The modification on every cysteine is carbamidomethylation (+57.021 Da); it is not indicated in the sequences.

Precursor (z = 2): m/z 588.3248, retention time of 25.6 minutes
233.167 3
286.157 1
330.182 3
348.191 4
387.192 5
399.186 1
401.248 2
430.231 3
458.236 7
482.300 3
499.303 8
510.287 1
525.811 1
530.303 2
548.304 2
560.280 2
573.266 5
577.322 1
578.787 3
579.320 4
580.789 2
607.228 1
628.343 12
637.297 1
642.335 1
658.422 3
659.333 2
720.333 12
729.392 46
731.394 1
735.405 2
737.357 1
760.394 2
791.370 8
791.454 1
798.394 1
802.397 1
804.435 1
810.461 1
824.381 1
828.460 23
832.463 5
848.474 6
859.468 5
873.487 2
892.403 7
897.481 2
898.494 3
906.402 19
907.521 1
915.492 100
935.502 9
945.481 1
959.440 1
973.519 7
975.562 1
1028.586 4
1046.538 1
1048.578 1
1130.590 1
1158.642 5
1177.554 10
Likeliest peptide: FISVTEPNIR
ID confidence: very strong, 99%
Close rivals: none found
PTMs: none
Chemical formula: C53H86N14O16
Monoisotopic mass: 1174.6346 Da
Mass error: +0.4 ppm
Bonds covered: 6 of 9
Precursor neutral mass: 1174.635 Da
Order not fixed by the main ion series: P7-R10
Explained peaks: a2 = 233.167 | b3-18 = 330.182 | b3 = 348.191 | y4 = 499.303 | b5-18 = 530.303 | b5 = 548.304 | parent-18^2+ = 579.320 | y5 = 628.343 | b6-18 = 659.333 | y6 = 729.392 | y7-18 = 810.461 | y7 = 828.460 | y8-18 = 897.481 | y8 = 915.492 | y9 = 1028.586

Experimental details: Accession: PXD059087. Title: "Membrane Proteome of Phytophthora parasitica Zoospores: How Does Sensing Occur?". Source organism: Phytophthora nicotianae. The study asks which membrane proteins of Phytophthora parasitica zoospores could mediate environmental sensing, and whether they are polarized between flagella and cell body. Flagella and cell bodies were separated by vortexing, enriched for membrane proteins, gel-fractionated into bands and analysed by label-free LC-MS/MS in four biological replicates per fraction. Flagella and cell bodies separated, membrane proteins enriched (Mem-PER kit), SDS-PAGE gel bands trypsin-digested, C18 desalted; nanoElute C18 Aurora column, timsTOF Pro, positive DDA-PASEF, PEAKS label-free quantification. Recorded for this sample: material: zoospore flagella membrane fraction; time: zoospore stage; medium: V8 liquid medium, then 2% water agar for 7 days, zoospores released in water; extract: membrane-enriched (Mem-PER), SDS-PAGE gel band in-gel tryptic digest. enzyme=trypsin. Which instrument? timsTOF Pro.